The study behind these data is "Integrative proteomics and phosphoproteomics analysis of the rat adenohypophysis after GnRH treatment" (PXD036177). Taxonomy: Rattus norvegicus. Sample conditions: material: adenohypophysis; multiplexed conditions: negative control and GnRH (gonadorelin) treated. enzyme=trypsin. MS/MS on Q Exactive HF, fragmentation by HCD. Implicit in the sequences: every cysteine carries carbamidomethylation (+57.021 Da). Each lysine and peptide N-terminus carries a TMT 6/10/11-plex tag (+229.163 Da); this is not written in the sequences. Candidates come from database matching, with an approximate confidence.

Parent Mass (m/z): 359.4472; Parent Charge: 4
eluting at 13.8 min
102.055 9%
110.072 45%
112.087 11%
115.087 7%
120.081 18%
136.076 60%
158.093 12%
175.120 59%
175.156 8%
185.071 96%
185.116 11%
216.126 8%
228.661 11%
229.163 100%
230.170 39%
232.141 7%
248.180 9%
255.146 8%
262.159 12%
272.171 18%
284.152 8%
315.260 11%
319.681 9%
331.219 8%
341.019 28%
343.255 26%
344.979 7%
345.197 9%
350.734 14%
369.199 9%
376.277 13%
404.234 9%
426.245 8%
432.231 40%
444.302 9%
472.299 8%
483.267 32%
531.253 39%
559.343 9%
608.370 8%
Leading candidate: LTQEDLHHGR - 75%
Ion assignments:
| m/z | ion |
|---|---|
| 102.055 | Imm-E |
| 110.072 | Imm-H |
| 112.087 | Imm-R-NH3 |
| 158.093 | y1-NH3 |
| 175.120 | y1 |
| 230.170 | whole tag |
| 232.141 | y2 |
| 315.260 | a1 |
| 343.255 | b1 |
| 369.199 | y3 |
| 444.302 | b2 |